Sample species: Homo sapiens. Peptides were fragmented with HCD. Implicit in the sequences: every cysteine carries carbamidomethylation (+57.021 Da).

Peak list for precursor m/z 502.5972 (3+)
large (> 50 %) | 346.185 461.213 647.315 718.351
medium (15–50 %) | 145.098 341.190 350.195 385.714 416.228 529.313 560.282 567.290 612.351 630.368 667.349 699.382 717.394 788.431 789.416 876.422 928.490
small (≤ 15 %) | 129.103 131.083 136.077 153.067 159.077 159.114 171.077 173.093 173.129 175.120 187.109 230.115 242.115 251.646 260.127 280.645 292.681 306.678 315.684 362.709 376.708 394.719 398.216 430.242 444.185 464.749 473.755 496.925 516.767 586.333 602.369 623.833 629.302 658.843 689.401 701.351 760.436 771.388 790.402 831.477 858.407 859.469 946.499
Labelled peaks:
175.120 y1 +R
346.185 y3 +GN
461.213 y4 +D
560.282 y5 +V
280.645 y5++
647.315 y6 +S
718.351 y7 +A
876.422 y9 +SA
416.228 b4
529.313 b5 +L
315.684 b6++ +T
717.394 b7 +S
788.431 b8 +A
394.719 b8++
859.469 b9 +A
430.242 b9++
946.499 b10 +S
473.755 b10++
444.185 y4-NH3
629.302 y6-H2O
858.407 y9-H2O
398.216 b4-H2O
612.351 b6-H2O
306.678 b6-H2O++
699.382 b7-H2O
350.195 b7-H2O++
385.714 b8-H2O++
928.490 b10-H2O
464.749 b10-H2O++
689.401 a7
760.436 a8
831.477 a9
496.925 prec-NH3+++
131.083 int. AS-CO
145.098 int. TA-CO
159.077 int. AS
159.114 int. SV-CO
173.093 int. TA
187.109 int. SV
230.115 int. SAA
242.115 int. TAS-H2O
260.127 int. TAS
Possible peptides: {"RTASLTSAASVDGNR": "99%"}
Mods: none
Calculated mass: 1504.7594 Da
Precursor error: +6.9 ppm
Matched intensity: 79%
Protein's organism: Homo sapiens
Residues whose order the peaks leave open: R1-S4, G13-N14